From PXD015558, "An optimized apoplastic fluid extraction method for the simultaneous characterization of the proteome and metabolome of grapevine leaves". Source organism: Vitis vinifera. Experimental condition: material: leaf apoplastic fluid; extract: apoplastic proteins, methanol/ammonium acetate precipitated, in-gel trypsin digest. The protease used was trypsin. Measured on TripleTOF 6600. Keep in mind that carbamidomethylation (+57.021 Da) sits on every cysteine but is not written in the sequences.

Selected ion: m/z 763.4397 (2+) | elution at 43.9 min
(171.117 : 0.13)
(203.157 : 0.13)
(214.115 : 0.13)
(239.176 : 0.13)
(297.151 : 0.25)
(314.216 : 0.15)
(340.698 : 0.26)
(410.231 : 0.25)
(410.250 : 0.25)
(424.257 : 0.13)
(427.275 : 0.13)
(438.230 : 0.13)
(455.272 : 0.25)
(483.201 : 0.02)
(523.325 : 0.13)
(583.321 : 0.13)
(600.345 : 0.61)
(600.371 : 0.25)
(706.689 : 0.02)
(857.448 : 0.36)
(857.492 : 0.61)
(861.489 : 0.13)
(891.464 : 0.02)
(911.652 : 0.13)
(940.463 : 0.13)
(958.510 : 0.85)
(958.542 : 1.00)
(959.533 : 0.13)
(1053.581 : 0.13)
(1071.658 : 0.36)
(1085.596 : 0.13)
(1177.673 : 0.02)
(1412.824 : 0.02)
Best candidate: LGGNLLTGTVPAGISR [90%]
Mods: none | Elemental formula: C66H116N20O21 | Monoisotopic mass: 1524.8624 Da | Matched intensity: 48% | Bond coverage: 6 of 15 | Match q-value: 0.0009 | Neutral mass: 1524.865 Da | Order taken from the database: G3-L5, G8-V10, P11-R16
Labelled peaks: b2 at 171.117; a5 at 427.275; b5-NH3 at 438.230; b5 at 455.272; y6-NH3 at 583.321; y6 at 600.345; y9 at 857.492; y10 at 958.542; y10 iso1 at 959.533; y11-H2O at 1053.581; y11 at 1071.658; y15 at 1412.824